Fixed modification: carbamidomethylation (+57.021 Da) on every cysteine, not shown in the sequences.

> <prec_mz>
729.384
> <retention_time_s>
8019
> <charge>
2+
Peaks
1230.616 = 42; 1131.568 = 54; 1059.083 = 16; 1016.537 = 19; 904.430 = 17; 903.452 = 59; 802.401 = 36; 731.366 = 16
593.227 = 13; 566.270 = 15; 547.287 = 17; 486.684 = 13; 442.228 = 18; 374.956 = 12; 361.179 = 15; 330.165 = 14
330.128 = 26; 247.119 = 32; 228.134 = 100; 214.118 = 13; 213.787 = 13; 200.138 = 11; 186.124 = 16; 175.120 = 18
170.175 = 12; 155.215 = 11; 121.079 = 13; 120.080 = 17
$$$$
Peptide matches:
1) INVDLTAQELADR (99%)
PTMs: none; Formula: C61H104N18O23; Monoisotopic mass: 1456.7522 Da; Share of listed intensity explained: 66%; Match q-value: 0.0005; Source protein: dihydroxy-acid dehydratase (LOC112288744, A0A2K1JV99); Location: 596-608; Organism: Physcomitrium patens; Precursor neutral mass: 1456.753 Da
Labelled peaks: 175.120 -> y1, 186.124 -> internal-NV-28, 200.138 -> a2, 214.118 -> internal-NV, 228.134 -> b2, 330.165 -> internal-DLT, 361.179 -> y3, 442.228 -> b4, 731.366 -> y6, 802.401 -> y7, 903.452 -> y8, 1016.537 -> y9, 1131.568 -> y10, 1230.616 -> y11

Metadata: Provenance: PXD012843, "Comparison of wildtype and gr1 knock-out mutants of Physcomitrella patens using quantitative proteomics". Material from Physcomitrium patens was analysed. The study asks how loss of the plastid/mitochondrial glutathione reductase GR1 affects the moss proteome and redox balance. Wild-type background (redox sensor line) and gr1 knockout protonema were metabolically labelled with 15N and mixed, under low light or after 1 h of high light, with one label swap per light condition. Conditions of this sample: material: protonema; treatment: high light; time: 1 h; mixed genotypes: wild type background (plastid roGFP2 sensor line) and gr1 knockout. The digesting enzyme was trypsin. Mass spectrometer Q Exactive, fragmentation HCD.